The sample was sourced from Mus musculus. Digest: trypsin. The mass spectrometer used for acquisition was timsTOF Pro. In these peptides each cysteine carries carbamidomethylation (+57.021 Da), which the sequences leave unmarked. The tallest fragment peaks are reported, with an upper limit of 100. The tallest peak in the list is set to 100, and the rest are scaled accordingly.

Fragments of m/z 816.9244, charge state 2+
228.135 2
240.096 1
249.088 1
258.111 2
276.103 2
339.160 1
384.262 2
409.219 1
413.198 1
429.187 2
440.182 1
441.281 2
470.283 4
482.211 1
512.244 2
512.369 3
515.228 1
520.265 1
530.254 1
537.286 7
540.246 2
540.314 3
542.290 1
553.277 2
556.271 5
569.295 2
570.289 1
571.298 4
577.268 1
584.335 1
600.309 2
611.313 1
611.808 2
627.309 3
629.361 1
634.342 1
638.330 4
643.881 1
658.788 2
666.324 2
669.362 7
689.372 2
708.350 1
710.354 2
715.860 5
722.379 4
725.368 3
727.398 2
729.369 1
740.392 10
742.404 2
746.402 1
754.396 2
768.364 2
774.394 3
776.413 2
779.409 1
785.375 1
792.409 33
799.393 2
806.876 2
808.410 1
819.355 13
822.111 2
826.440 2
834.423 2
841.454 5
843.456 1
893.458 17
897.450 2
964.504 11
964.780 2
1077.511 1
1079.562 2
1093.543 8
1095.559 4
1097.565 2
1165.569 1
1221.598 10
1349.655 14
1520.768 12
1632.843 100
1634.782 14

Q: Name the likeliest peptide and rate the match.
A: IAVQGAEATPGTPGHAR
Reliability: secure

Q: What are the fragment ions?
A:
| m/z | ion |
|---|---|
| 240.10 | int GAE-H2O |
| 258.11 | int GAE |
| 520.27 | y(5)-NH3+ |
| 537.29 | y(5)+ |
| 540.31 | b(6)+ |
| 611.31 | y(13)++ |
| 638.33 | y(6)+ |
| 666.32 | y(14)-H2O++ |
| 669.36 | b(7)+ |
| 715.86 | y(15)-H2O++ |
| 722.38 | b(8)-H2O+ |
| 740.39 | b(8)+ |
| 774.39 | y(8)-H2O+ |
| 792.41 | y(8)+ |
| 808.41 | p-NH3++ |
| 841.45 | b(9)+ |
| 893.46 | y(9)+ |
| 964.50 | y(10)+ |
| 1093.54 | y(11)+ |
| 1221.60 | y(13)+ |
| 1349.66 | y(14)+ |
| 1632.84 | p+ |